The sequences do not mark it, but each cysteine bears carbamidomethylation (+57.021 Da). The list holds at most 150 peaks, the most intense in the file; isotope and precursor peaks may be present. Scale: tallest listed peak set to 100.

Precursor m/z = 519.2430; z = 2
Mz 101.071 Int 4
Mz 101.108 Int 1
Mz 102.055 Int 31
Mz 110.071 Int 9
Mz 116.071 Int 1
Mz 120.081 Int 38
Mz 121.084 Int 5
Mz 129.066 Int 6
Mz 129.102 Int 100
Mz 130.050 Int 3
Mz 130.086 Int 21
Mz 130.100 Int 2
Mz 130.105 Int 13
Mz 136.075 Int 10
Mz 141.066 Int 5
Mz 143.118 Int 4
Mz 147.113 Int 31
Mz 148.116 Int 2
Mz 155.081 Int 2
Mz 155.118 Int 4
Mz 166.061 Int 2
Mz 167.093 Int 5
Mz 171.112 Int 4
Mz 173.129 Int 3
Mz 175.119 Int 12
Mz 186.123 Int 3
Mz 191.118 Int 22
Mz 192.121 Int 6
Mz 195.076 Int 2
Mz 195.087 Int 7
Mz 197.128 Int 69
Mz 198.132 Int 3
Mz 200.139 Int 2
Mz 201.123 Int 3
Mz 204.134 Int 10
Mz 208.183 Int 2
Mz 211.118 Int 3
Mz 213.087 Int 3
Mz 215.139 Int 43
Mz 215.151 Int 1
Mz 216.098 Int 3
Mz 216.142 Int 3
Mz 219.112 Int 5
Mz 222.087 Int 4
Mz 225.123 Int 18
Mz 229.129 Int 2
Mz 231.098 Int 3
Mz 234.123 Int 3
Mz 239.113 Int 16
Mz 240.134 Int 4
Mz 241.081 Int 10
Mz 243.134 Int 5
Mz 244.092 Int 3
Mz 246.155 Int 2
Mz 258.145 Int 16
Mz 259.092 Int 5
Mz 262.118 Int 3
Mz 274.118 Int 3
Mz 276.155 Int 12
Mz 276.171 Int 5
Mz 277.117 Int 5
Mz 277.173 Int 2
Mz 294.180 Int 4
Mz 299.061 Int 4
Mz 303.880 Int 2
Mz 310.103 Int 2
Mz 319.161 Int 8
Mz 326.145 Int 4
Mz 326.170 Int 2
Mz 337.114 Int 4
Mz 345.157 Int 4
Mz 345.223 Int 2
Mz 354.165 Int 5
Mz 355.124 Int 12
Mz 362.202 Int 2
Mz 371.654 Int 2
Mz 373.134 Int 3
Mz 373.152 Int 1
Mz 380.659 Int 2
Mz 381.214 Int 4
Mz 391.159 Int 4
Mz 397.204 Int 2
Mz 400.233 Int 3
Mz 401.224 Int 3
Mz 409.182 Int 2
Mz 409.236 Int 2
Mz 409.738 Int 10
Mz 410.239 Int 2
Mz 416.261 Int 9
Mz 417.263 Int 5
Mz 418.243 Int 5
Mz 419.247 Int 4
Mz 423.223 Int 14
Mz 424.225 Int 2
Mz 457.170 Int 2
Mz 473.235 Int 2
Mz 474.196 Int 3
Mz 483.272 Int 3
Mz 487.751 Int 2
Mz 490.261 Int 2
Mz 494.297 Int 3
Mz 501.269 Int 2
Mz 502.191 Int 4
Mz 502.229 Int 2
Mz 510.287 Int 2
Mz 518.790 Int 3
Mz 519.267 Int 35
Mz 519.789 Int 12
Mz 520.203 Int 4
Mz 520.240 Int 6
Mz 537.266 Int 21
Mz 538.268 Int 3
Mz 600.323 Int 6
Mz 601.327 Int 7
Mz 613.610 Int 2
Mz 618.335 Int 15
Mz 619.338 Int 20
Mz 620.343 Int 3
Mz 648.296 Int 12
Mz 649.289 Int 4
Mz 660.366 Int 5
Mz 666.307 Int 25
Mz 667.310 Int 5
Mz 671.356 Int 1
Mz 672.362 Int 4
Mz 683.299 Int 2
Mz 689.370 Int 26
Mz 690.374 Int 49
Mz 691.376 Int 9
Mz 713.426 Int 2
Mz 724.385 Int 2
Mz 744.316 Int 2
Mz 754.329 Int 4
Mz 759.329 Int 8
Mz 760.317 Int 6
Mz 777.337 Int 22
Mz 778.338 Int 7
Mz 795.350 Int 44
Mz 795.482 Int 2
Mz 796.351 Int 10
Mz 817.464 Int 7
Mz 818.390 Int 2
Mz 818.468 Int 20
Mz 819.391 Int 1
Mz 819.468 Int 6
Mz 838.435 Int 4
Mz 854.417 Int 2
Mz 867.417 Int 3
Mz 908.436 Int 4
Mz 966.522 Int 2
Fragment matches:
147.113: y1 +K
276.155: y2 +E
423.223: y3 +F
537.266: y4 +N
666.307: y5 +E
795.350: y6 +E
908.436: y7 +L
243.134: b2 +EL
129.102: y1-H2O
130.086: y1-NH3
258.145: y2-H2O
648.296: y5-H2O
777.337: y6-H2O
225.123: b2-H2O
354.165: b3-H2O
744.316: b6-H2O
102.055: a1
215.139: a2
355.124: internal EEN-H2O
373.134: internal EEN
373.152: internal ENF-H2O
391.159: internal ENF
520.203: internal EENF
101.108: imm. K
120.081: imm. F
121.084: imm. F isotope
148.116: y1 isotope
216.142: a2 isotope
424.225: y3 isotope
538.268: y4 isotope
667.310: y5 isotope
778.338: y6-H2O isotope
796.351: y6 isotope
Likeliest peptide: ELEENFEK, 0.99
Mods: none; Calculated monoisotopic mass: 1036.4713 Da; Explained intensity: 43%; Source protein: Microtubule-associated tumor suppressor candidate 2 (MTUS2, Q5JR59); Precursor neutral mass: 1036.471 Da; Order not fixed by the main ion series: none

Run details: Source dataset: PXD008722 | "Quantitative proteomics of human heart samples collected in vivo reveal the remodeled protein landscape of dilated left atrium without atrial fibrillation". The sample derives from Homo sapiens. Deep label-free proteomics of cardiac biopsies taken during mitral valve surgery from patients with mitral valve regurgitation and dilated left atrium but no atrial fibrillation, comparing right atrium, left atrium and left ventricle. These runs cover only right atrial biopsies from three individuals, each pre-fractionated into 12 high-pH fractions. Experimental condition: material: right atrium biopsy; clinical group: mitral valve regurgitation; fraction: 4. Digestion: trypsin. Mass spectrometer: Q Exactive. Fragmentation method: HCD.